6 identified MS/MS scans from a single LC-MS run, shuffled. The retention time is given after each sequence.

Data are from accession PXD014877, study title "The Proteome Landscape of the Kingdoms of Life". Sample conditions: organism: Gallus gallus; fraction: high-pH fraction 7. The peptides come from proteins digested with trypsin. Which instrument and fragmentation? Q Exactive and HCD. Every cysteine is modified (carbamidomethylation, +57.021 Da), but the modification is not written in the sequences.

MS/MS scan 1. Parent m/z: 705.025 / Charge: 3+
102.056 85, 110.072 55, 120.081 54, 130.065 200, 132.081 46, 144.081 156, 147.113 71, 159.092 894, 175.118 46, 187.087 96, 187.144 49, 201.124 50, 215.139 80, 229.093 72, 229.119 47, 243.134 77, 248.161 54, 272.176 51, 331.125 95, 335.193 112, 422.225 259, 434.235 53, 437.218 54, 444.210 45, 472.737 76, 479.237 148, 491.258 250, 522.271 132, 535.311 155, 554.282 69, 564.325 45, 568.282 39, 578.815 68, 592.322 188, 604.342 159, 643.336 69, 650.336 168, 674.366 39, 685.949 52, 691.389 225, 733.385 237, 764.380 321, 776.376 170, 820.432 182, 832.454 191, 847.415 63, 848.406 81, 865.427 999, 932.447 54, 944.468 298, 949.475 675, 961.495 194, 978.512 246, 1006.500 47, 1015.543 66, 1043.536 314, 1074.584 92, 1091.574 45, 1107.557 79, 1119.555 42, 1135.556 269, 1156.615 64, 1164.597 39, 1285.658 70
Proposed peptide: NNIHLVEEWITNDISSTK, probability 99%
Fragment matches:
102.056 85 imm E, 110.072 55 imm H, 120.081 54 none, 130.065 200 none, 132.081 46 none, 144.081 156 none, 147.113 71 y1, 159.092 894 none, 175.118 46 none, 187.087 96 none, 187.144 49 IT-CO internal, 201.124 50 IS internal, 215.139 80 IT internal, 229.093 72 b2, 229.119 47 VE internal, 243.134 77 none, 248.161 54 y2, 272.176 51 none, 331.125 95 TND internal, 335.193 112 y3, 422.225 259 y4, 434.235 53 none, 437.218 54 none, 444.210 45 ITND internal, 472.737 76 none, 479.237 148 b4, 491.258 250 none, 522.271 132 none, 535.311 155 y5, 554.282 69 none, 564.325 45 a5, 568.282 39 b9 2+, 578.815 68 none, 592.322 188 b5, 604.342 159 none, 643.336 69 none, 650.336 168 y6, 674.366 39 b6-NH3, 685.949 52 none, 691.389 225 b6, 733.385 237 none, 764.380 321 y7, 776.376 170 none, 820.432 182 b7, 832.454 191 none, 847.415 63 y8-H2O, 848.406 81 y8-NH3, 865.427 999 y8, 932.447 54 b8-NH3, 944.468 298 none, 949.475 675 b8, 961.495 194 none, 978.512 246 y9, 1006.500 47 none, 1015.543 66 none, 1043.536 314 none, 1074.584 92 none, 1091.574 45 none, 1107.557 79 a9, 1119.555 42 none, 1135.556 269 b9, 1156.615 64 none, 1164.597 39 y10, 1285.658 70 none
Eluted at 166.8 min

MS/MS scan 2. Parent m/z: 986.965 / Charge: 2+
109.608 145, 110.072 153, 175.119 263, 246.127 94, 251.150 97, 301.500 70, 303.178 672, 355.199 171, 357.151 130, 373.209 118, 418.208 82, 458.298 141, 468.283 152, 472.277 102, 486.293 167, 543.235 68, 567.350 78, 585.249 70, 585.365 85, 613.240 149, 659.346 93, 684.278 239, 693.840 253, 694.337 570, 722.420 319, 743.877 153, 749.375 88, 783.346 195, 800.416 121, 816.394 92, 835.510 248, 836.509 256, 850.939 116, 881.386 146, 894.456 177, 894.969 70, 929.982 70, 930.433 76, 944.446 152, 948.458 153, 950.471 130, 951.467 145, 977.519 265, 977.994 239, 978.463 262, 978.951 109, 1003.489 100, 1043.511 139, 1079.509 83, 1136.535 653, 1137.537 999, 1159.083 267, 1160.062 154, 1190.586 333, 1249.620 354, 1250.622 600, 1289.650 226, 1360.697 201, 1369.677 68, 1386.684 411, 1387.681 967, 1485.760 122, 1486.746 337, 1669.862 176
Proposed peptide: CLSDHAVFVQSYYLDR, probability 99%
Fragment matches:
109.608 145 none, 110.072 153 imm H, 175.119 263 y1, 246.127 94 a2, 251.150 97 none, 301.500 70 none, 303.178 672 none, 355.199 171 none, 357.151 130 none, 373.209 118 none, 418.208 82 none, 458.298 141 none, 468.283 152 none, 472.277 102 none, 486.293 167 none, 543.235 68 none, 567.350 78 none, 585.249 70 a5, 585.365 85 none, 613.240 149 b5, 659.346 93 none, 684.278 239 b6, 693.840 253 none, 694.337 570 none, 722.420 319 none, 743.877 153 none, 749.375 88 y12 2+, 783.346 195 b7, 800.416 121 none, 816.394 92 y6, 835.510 248 none, 836.509 256 none, 850.939 116 none, 881.386 146 none, 894.456 177 none, 894.969 70 none, 929.982 70 none, 930.433 76 none, 944.446 152 y7, 948.458 153 none, 950.471 130 none, 951.467 145 none, 977.519 265 none, 977.994 239 none, 978.463 262 prec-NH3 2+, 978.951 109 none, 1003.489 100 none, 1043.511 139 y8, 1079.509 83 none, 1136.535 653 none, 1137.537 999 none, 1159.083 267 none, 1160.062 154 none, 1190.586 333 y9, 1249.620 354 none, 1250.622 600 none, 1289.650 226 y10, 1360.697 201 y11, 1369.677 68 none, 1386.684 411 none, 1387.681 967 none, 1485.760 122 none, 1486.746 337 none, 1669.862 176 none
Looks chimeric with: LASTLVHLGEYQAAVDGAR, charge 2, m/z 986.02; its peaks: y3 303.178, b4 373.209, y4 418.208, b5 486.293, b6 585.365, y7 659.346, b7 722.420, b8 835.510, y9 950.471, y10 1079.509, y11 1136.535, y12 1249.620, y13 1386.684
Eluted at 123.3 min

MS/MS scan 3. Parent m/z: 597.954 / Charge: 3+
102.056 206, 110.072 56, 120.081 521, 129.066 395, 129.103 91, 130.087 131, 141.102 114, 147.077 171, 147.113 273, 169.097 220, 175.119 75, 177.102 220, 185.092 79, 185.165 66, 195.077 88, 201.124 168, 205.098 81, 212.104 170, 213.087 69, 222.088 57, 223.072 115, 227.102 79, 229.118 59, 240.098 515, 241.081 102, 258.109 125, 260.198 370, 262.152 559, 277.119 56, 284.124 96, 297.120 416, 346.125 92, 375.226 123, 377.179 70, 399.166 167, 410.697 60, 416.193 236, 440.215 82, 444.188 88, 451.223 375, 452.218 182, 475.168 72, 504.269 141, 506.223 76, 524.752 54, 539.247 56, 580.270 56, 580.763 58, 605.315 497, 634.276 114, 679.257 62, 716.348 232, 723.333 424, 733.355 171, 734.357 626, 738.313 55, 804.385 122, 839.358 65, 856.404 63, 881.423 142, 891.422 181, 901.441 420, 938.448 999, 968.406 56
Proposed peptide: SPSPAPADPAPAVQEDSR, probability 99%
Fragment matches:
102.056 206 imm E, 110.072 56 none, 120.081 521 none, 129.066 395 none, 129.103 91 none, 130.087 131 none, 141.102 114 none, 147.077 171 none, 147.113 273 none, 169.097 220 none, 175.119 75 y1, 177.102 220 none, 185.092 79 b2, 185.165 66 none, 195.077 88 none, 201.124 168 none, 205.098 81 none, 212.104 170 none, 213.087 69 none, 222.088 57 none, 223.072 115 none, 227.102 79 none, 229.118 59 none, 240.098 515 none, 241.081 102 none, 258.109 125 none, 260.198 370 none, 262.152 559 y2, 277.119 56 none, 284.124 96 PAD internal, 297.120 416 none, 346.125 92 none, 375.226 123 none, 377.179 70 y3, 399.166 167 none, 410.697 60 none, 416.193 236 none, 440.215 82 b5, 444.188 88 none, 451.223 375 y8 2+, 452.218 182 PAPAD internal, 475.168 72 none, 504.269 141 none, 506.223 76 y4, 524.752 54 none, 539.247 56 none, 580.270 56 none, 580.763 58 none, 605.315 497 none, 634.276 114 y5, 679.257 62 none, 716.348 232 none, 723.333 424 b8, 733.355 171 y6, 734.357 626 none, 738.313 55 none, 804.385 122 y7, 839.358 65 none, 856.404 63 none, 881.423 142 none, 891.422 181 b10, 901.441 420 y8, 938.448 999 none, 968.406 56 none
Eluted at 64.2 min

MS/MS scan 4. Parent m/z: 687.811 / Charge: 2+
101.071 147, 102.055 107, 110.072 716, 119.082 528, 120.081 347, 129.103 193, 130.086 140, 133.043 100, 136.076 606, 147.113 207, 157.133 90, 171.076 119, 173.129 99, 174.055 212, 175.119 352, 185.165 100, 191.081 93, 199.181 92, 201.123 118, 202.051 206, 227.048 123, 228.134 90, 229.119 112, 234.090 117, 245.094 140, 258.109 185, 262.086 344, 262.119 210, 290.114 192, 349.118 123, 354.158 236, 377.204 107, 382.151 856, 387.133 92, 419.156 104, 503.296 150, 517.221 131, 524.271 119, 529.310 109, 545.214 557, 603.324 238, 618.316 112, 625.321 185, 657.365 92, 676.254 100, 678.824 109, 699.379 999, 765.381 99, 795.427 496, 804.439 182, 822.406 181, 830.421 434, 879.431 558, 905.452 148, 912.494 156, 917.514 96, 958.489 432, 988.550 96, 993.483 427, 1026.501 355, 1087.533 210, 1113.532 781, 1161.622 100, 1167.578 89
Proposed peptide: TCSFGGFDLTNR, probability 99%
Fragment matches:
101.071 147 none, 102.055 107 none, 110.072 716 none, 119.082 528 none, 120.081 347 imm F, 129.103 193 none, 130.086 140 none, 133.043 100 imm C(cam), 136.076 606 none, 147.113 207 none, 157.133 90 none, 171.076 119 none, 173.129 99 none, 174.055 212 none, 175.119 352 y1, 185.165 100 none, 191.081 93 none, 199.181 92 none, 201.123 118 none, 202.051 206 none, 227.048 123 none, 228.134 90 none, 229.119 112 none, 234.090 117 a2, 245.094 140 none, 258.109 185 none, 262.086 344 b2, 262.119 210 FGG internal, 290.114 192 none, 349.118 123 b3, 354.158 236 none, 377.204 107 none, 382.151 856 none, 387.133 92 none, 419.156 104 none, 503.296 150 y4, 517.221 131 none, 524.271 119 none, 529.310 109 none, 545.214 557 none, 603.324 238 none, 618.316 112 y5, 625.321 185 none, 657.365 92 none, 676.254 100 none, 678.824 109 none, 699.379 999 none, 765.381 99 y6, 795.427 496 none, 804.439 182 none, 822.406 181 y7, 830.421 434 none, 879.431 558 y8, 905.452 148 none, 912.494 156 none, 917.514 96 none, 958.489 432 none, 988.550 96 none, 993.483 427 none, 1026.501 355 y9, 1087.533 210 none, 1113.532 781 y10, 1161.622 100 none, 1167.578 89 none
Eluted at 114.9 min

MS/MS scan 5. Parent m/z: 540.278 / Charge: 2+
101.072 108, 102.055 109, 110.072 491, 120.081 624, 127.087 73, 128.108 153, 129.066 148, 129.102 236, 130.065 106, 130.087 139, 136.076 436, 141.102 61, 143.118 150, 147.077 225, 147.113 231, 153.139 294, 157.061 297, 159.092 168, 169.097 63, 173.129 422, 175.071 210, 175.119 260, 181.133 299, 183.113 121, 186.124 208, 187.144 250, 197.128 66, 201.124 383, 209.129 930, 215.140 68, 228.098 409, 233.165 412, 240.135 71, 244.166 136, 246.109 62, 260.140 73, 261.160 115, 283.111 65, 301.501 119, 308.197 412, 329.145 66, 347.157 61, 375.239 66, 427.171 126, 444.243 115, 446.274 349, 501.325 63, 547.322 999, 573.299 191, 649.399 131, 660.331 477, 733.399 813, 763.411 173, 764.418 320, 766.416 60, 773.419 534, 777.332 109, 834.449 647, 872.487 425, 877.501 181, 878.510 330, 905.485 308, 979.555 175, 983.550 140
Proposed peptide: SSATWTALSR, probability 99%
Fragment matches:
101.072 108 none, 102.055 109 none, 110.072 491 none, 120.081 624 none, 127.087 73 none, 128.108 153 none, 129.066 148 none, 129.102 236 none, 130.065 106 none, 130.087 139 none, 136.076 436 none, 141.102 61 none, 143.118 150 none, 147.077 225 a2, 147.113 231 none, 153.139 294 none, 157.061 297 b2-H2O, 159.092 168 imm W, 169.097 63 none, 173.129 422 none, 175.071 210 b2, 175.119 260 y1, 181.133 299 none, 183.113 121 none, 186.124 208 none, 187.144 250 none, 197.128 66 none, 201.124 383 none, 209.129 930 none, 215.140 68 none, 228.098 409 b3-H2O, 233.165 412 none, 240.135 71 none, 244.166 136 none, 246.109 62 b3, 260.140 73 none, 261.160 115 none, 283.111 65 none, 301.501 119 none, 308.197 412 none, 329.145 66 b4-H2O, 347.157 61 b4, 375.239 66 y3, 427.171 126 none, 444.243 115 y8-H2O 2+, 446.274 349 y4, 501.325 63 none, 547.322 999 y5, 573.299 191 none, 649.399 131 none, 660.331 477 none, 733.399 813 y6, 763.411 173 none, 764.418 320 none, 766.416 60 none, 773.419 534 none, 777.332 109 none, 834.449 647 y7, 872.487 425 none, 877.501 181 none, 878.510 330 none, 905.485 308 y8, 979.555 175 none, 983.550 140 none
Eluted at 78.2 min

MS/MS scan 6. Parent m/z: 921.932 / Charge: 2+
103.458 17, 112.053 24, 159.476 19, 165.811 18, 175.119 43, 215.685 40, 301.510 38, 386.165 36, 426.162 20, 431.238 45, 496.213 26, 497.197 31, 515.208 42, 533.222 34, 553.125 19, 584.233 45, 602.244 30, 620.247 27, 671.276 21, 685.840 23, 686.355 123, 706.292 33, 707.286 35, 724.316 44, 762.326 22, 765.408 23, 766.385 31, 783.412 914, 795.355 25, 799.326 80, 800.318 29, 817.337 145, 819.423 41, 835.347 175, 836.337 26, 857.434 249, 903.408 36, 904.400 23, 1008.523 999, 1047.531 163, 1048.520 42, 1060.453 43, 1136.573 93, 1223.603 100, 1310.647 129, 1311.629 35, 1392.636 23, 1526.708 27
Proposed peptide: TGGTSESSQPQPPGTGAQR, probability 99%
Fragment matches:
103.458 17 none, 112.053 24 none, 159.476 19 none, 165.811 18 none, 175.119 43 y1, 215.685 40 none, 301.510 38 none, 386.165 36 b5-H2O, 426.162 20 none, 431.238 45 y4, 496.213 26 none, 497.197 31 none, 515.208 42 b6-H2O, 533.222 34 b6, 553.125 19 none, 584.233 45 none, 602.244 30 b7-H2O, 620.247 27 b7, 671.276 21 none, 685.840 23 none, 686.355 123 y7, 706.292 33 none, 707.286 35 b8, 724.316 44 none, 762.326 22 none, 765.408 23 y8-H2O, 766.385 31 y8-NH3, 783.412 914 y8, 795.355 25 none, 799.326 80 none, 800.318 29 none, 817.337 145 b9-H2O, 819.423 41 none, 835.347 175 b9, 836.337 26 none, 857.434 249 none, 903.408 36 none, 904.400 23 none, 1008.523 999 y10, 1047.531 163 none, 1048.520 42 none, 1060.453 43 b11, 1136.573 93 y11, 1223.603 100 y12, 1310.647 129 y13, 1311.629 35 none, 1392.636 23 none, 1526.708 27 y15
Eluted at 38.6 min